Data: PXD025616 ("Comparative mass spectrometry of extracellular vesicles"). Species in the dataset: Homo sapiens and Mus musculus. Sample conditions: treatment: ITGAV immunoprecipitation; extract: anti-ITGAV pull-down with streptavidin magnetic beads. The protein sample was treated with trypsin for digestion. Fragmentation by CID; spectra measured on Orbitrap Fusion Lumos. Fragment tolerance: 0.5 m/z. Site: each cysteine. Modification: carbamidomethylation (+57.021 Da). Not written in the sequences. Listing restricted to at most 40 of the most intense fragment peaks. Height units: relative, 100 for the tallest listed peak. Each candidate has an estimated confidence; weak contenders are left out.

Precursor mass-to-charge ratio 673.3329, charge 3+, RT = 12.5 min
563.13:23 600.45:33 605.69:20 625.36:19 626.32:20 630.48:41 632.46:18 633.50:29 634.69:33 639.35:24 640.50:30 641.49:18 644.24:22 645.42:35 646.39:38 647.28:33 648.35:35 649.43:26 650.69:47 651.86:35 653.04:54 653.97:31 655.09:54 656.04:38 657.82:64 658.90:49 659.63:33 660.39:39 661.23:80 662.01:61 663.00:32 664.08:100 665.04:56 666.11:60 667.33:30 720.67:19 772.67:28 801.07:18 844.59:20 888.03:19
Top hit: (+42.01)-SGGSSCSQTPSRAIPATRR (90%)
PTMs: acetylation on the N-terminus
Error: +0.5 ppm
Share of listed intensity explained: 9%
Organism: Homo sapiens
Observed mass: 2016.977 Da
Stretches of unproven order: S1-G3, C6-T9, P10-I14, P15-R19
Labelled peaks: {"600.45": "y5", "563.13": "y10++", "801.07": "y14++", "888.03": "y16++", "644.24": "b13-H2O++", "844.59": "y15++ or b17++"}